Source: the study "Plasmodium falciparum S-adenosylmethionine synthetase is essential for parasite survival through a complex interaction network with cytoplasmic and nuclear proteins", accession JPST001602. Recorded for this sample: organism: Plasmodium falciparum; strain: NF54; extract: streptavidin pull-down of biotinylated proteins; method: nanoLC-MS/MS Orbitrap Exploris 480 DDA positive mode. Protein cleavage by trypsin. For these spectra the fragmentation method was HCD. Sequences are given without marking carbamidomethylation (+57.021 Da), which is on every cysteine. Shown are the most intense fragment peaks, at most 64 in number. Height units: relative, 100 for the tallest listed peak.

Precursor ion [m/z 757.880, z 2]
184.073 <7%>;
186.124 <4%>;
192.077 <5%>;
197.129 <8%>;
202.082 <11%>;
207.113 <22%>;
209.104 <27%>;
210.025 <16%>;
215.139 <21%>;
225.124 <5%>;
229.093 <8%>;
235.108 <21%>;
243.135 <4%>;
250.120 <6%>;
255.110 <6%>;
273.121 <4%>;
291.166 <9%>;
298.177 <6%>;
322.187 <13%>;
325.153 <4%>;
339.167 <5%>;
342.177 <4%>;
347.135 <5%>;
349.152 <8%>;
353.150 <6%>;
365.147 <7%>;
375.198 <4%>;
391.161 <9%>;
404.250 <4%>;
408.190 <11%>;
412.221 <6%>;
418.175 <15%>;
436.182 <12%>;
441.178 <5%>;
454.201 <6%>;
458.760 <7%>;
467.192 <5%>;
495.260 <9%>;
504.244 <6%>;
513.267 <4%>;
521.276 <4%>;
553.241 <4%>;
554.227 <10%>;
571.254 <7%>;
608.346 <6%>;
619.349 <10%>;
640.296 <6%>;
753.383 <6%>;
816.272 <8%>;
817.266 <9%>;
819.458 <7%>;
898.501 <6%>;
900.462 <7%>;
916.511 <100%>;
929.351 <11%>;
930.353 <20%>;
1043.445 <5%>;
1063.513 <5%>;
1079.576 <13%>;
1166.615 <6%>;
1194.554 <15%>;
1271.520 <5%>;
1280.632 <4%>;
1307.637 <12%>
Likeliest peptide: YANSYPSINTISGK - high
Mods: none; Formula: C67H103N17O23; Calculated monoisotopic mass: 1513.7413 Da; Share of listed intensity explained: 47%; Cleavages seen: 8 of 13; Residues whose order the peaks leave open: Y1-A2, S7-I8, N9-T10, S12-K14
Fragment ions:
  916.51 y9+
  207.11 a2+
  235.11 b2+
  418.18 b4-H2O+
  1079.58 y10+
  436.18 b4+
  408.19 a4+
  619.35 y6+
  291.17 y3+
  349.15 b3+
  458.76 y9++
  365.15 internal NSY
  819.46 y8+
  298.18 internal PSI
  898.50 y9-H2O+
  1166.62 y11+
  255.11 internal ANS-H2O
  412.22 internal PSIN
  347.14 internal NSY-H2O
  404.25 y4+
  273.12 internal ANS
  513.27 internal PSINT
  1280.63 y12+
  186.12 y2-H2O+